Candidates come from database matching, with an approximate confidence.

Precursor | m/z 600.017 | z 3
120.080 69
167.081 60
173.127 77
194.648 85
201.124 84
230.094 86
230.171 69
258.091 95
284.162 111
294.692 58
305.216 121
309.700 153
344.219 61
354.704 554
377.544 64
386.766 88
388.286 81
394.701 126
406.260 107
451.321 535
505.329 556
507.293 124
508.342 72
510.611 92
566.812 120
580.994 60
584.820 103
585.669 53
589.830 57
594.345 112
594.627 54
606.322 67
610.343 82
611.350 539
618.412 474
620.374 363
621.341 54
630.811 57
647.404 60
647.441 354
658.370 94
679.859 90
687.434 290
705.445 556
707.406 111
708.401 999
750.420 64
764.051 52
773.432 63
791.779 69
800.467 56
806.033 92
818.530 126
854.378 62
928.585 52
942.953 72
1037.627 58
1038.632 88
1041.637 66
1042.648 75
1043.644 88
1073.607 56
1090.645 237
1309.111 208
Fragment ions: 451.321 [y1 +K[TMTpro]], 611.350 [y2 +C[Carbamidomethyl]], 708.401 [y3 +P], 354.704 [y3^2], 406.260 [b1 +[TMTpro]-T], 505.329 [b2 +V], 618.412 [b3 +L], 705.445 [b4 +S], 818.530 [b5 +L], 1090.645 [b8 +TGN], 687.434 [b4-H2O], 1073.607 [b8-NH3], 594.345 [prec-NH3^3], 173.127 [int. LS-CO], 201.124 [int. LS], 230.094 [int. PC[Carbamidomethyl]-CO], 258.091 [int. PC[Carbamidomethyl]]
Likeliest peptide: [TMTpro]-TVLSLTGNPC[Carbamidomethyl]K[TMTpro]
How sure: very high
PTMs: a TMTpro tag on the N-terminus, carbamidomethylation on C10 and a TMTpro tag on K11
Calculated mass: 1797.0316 Da
Intensity explained: 56%
Backbone bonds with an ion: 8 of 10
Species: Homo sapiens
Precursor neutral mass: 1797.029 Da
Peptide ends: one end was not made by the enzyme
Residues the ladder does not order: T6-N8

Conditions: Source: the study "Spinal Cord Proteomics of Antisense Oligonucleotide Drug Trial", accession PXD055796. The sample originates from Homo sapiens. Protease: trypsin. Which instrument and fragmentation? Orbitrap Astral and HCD.